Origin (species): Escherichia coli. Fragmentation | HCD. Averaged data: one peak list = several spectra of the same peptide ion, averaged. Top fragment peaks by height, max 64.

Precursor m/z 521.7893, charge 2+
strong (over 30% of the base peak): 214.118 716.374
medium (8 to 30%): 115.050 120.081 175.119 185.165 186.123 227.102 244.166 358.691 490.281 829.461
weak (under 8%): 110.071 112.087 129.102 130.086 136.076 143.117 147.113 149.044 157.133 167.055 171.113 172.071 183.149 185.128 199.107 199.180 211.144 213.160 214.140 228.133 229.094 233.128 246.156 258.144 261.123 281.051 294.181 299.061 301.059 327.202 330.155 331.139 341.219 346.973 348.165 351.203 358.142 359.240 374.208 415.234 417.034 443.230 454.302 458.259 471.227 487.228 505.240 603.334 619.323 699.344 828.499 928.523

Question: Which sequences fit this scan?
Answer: {"(carb)-AVLPEMIAR": "confident"}

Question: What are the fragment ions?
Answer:
* 112.087 = imm. R-NH3
* 115.050 = b1
* 157.133 = internal IA-CO
* 175.119 = y1
* 183.149 = internal LP-CO
* 185.128 = internal IA
* 185.165 = internal VL-CO
* 186.123 = a2
* 199.107 = internal PE-CO
* 211.144 = internal LP
* 213.160 = internal VL
* 214.118 = b2
* 227.102 = internal PE
* 246.156 = y2
* 327.202 = b3
* 358.142 = internal PEM
* 358.691 = y6^2
* 359.240 = y3
* 415.234 = y7^2
* 471.227 = internal LPEM
* 490.281 = y4
* 619.323 = y5
* 699.344 = y6-NH3
* 716.374 = y6
* 829.461 = y7
* 928.523 = y8

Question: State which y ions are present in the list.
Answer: y1, y2, y3, y4, y5, y6, y7 and y8.

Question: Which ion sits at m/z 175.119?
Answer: The m/z 175.119 peak is y1, meaning the last residue (R), charge 1+.

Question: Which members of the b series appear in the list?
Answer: b1, b2 and b3.